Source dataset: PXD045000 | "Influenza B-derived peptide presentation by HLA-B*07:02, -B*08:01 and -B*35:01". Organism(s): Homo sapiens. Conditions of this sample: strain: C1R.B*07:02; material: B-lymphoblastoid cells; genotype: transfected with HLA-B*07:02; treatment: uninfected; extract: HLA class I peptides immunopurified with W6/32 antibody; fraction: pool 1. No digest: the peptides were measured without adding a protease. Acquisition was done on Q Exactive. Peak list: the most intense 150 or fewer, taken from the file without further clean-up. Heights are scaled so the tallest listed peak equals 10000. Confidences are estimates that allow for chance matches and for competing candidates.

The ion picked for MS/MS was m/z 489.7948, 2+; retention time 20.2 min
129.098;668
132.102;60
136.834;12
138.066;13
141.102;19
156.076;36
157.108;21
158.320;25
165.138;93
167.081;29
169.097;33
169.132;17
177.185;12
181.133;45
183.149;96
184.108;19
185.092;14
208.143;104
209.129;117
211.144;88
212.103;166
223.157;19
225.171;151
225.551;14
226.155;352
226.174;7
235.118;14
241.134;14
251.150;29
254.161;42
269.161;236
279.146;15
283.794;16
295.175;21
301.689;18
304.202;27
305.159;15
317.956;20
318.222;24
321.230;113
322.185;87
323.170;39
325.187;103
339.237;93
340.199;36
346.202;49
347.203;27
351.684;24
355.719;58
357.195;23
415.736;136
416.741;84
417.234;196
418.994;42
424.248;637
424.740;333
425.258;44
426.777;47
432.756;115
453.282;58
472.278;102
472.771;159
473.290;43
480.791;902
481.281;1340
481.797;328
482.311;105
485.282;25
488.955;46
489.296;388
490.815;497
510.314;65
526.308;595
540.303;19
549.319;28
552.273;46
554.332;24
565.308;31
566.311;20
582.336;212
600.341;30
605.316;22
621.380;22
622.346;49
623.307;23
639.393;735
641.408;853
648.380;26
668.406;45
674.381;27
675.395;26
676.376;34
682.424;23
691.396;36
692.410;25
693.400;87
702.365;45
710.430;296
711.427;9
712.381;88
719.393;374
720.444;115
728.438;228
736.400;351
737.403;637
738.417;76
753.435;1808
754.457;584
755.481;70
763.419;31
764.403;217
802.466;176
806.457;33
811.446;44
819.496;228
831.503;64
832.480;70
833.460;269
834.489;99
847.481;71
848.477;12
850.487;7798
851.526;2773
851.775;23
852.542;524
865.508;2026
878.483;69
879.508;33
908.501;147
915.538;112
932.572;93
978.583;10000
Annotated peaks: 132.102 y1, 184.108 internal-PN-CO, 208.143 b2-H2O, 209.129 b2-NH3, 212.103 internal-PN, 226.155 b2, 251.150 y2-H2O, 269.161 y2, 322.185 b3-H2O, 323.170 b3-NH3, 325.187 internal-PNL, 340.199 b3, 355.719 b6^2+, 415.736 b7-NH3^2+, 417.234 y7-NH3^2+, 424.248 b7^2+, 425.258 y3, 453.282 b4, 480.791 precursor-H2O^2+, 481.281 precursor-NH3^2+, 485.282 internal-NLTR, 526.308 y4, 554.332 b5, 582.336 internal-PNLTR, 621.380 y5-H2O, 639.393 y5, 693.400 b6-NH3, 710.430 b6, 719.393 internal-PNLTRH, 753.435 y6, 819.496 a7, 832.480 y7-H2O, 833.460 y7-NH3, 847.481 b7, 848.477 b7 iso1, 850.487 y7, 978.583 precursor
Top hit: KPNLTRHL
Estimated probability: 0.99
PTMs: none | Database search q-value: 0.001 | Protein's organism: Homo sapiens | Order not fixed by the main ion series: none